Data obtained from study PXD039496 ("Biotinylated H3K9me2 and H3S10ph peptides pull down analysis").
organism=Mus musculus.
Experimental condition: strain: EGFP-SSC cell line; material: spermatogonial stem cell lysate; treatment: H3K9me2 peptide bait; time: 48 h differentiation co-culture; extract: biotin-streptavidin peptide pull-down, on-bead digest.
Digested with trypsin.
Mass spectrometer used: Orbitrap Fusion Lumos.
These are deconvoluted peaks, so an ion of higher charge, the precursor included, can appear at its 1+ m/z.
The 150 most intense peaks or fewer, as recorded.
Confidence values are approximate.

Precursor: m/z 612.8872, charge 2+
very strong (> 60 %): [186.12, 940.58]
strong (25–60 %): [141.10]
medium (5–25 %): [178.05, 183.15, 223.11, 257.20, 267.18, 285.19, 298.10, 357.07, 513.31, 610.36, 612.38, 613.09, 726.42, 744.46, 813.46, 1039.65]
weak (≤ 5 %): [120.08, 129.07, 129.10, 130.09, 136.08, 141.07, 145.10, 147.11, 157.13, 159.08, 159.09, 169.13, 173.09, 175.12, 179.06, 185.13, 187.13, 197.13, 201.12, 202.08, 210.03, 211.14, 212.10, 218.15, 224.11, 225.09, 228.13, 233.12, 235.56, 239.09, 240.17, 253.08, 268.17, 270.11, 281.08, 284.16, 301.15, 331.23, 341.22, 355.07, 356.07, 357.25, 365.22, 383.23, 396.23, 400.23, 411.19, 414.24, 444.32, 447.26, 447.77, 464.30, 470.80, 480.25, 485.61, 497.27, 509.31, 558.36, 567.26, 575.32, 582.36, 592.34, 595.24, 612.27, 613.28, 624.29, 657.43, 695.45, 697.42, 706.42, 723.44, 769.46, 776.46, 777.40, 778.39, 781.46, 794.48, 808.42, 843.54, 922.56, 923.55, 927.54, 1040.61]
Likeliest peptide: (+57.02)-KVPVSVNLLAK
Certainty: 0.85
Chemical formula: C56H101N15O15
Calculated monoisotopic mass: 1223.7602 Da
Precursor error: -0.3 ppm
Explained intensity: 58%
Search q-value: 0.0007
Protein's organism: Mus musculus
Measured neutral mass: 1223.760 Da
Stretches of unproven order: none
Peak identities:
y1	147.11
y2	218.15
y3	331.23
y4	444.32
y5	558.36
y6	657.43
y7	744.46
y8	843.54
y9	940.58
y9++	470.80
y10	1039.65
b1	186.12
b2	285.19
b7	781.46
b8++	447.77
y1-H2O	129.10
y1-NH3	130.09
y2-NH3	201.12
y9-H2O	922.56
y9-NH3	923.55
b2-H2O	267.18
b2-NH3	268.17
b3-NH3	365.22
a2	257.20
int LA-CO	157.13
int VP-CO	169.13
int LA	185.13
int VP	197.13
int NL	228.13
int PVS	284.16
int SVN	301.15
int NLL	341.22
int VPVS	383.23
int SVNL	414.24
int PVSVN	497.27
int PVSVNL	610.36
b1 13C	187.13